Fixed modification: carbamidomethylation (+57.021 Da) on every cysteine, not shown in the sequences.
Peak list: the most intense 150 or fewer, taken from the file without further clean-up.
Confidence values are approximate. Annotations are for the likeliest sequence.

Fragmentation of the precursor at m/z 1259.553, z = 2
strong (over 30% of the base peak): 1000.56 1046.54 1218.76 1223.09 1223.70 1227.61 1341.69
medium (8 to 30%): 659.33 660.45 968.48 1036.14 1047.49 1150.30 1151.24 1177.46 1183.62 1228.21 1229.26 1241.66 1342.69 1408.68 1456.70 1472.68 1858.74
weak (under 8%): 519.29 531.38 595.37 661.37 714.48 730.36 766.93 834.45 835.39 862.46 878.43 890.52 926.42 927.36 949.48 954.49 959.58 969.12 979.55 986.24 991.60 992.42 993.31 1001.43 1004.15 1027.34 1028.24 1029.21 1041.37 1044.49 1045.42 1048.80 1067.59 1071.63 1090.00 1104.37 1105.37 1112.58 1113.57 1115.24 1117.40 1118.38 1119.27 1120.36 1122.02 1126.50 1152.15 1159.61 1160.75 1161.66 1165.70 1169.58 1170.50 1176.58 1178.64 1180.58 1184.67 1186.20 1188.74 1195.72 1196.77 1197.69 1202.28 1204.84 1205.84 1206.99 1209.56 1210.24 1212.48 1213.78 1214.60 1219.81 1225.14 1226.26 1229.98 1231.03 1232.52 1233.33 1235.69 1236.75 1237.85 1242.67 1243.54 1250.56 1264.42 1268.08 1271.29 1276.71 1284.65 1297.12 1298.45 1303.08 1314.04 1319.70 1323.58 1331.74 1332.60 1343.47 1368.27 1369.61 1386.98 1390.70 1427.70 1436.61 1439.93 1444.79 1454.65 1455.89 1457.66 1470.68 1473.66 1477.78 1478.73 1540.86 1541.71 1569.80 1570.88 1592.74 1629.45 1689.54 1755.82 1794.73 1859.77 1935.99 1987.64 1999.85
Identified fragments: 531.38 (y5), 660.45 (y6), 862.46 (y8), 1046.54 (y10), 1183.62 (y11), 1284.65 (y12), 1341.69 (y13), 1456.70 (y14), 1755.82 (y16), 1000.56 (y18++), 1036.14 (y19++), 1177.46 (b10), 1472.68 (b13), 1858.74 (b17), 1323.58 (y13-H2O), 1044.49 (b9-H2O), 1045.42 (b9-NH3), 1454.65 (b13-H2O), 661.37 (y6 13C), 1047.49 (y10 13C), 1178.64 (b10 13C), 1184.67 (y11 13C), 1342.69 (y13 13C), 1457.66 (y14 13C), 1473.66 (b13 13C), 1859.77 (b17 13C)
Putative IDs: {"CN(+0.98)TAAPM(+15.99)WLN(+0.98)GTHPSSDEGIVSR": "almost certain"}
Mods: deamidation on N2, oxidation on M7 and deamidation on N10; Matched intensity: 30%; Bonds covered: 11 of 22; Protein match: Uromodulin (UMOD, P07911); Residues: 223-245; Precursor neutral mass: 2517.091 Da; Stretches of unproven order: C1-A4, P6-M7, W8-L9, P14-S15, S16-D17, G19-R23

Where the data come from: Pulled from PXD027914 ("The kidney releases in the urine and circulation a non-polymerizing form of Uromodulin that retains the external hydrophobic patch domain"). Organism: Homo sapiens. Sample conditions: method: Orbitrap Fusion Lumos, trypsin digest, CID. The proteins underwent trypsin digestion. How were the ions fragmented? By CID. Fragment masses are of low resolution, good to about 0.5 m/z.